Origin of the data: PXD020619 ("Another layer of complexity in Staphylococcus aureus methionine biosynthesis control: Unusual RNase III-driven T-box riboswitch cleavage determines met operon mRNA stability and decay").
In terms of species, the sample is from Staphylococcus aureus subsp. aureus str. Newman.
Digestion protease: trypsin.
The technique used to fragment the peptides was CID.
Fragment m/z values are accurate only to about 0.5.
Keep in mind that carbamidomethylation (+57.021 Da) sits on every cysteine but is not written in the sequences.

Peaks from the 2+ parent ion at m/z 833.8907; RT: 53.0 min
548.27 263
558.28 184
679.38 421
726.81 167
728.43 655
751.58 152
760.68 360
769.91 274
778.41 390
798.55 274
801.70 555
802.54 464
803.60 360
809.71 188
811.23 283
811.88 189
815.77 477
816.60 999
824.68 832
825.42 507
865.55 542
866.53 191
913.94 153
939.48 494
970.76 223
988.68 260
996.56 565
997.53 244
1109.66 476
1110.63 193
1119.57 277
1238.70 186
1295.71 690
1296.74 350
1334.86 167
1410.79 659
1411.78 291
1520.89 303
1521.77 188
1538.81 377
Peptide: KQN(+0.98)GELMSVMSQGEK [probable, 95%]
Chemical formula: C67H115N19O26S2
Calculated mass: 1665.7702 Da
Mass error: -2.0 ppm
Matched intensity: 55%
Observed mass: 1665.767 Da
Matched peaks: y5 (548.27); y6 (679.38); y7 (778.41); y8 (865.55); y9 (996.56); y10 (1109.66); y11 (1238.70); y12 (1295.71); y13 (1410.79); y14 (1538.81); y14(2+) (769.91); b5 (558.28); b9 (988.68); b10 (1119.57); b12 (1334.86); b14 (1520.89); precursor-H2O(2+) (824.68); y8 13C (866.53); y9 13C (997.53); y10 13C (1110.63); y12 13C (1296.74); y13 13C (1411.78)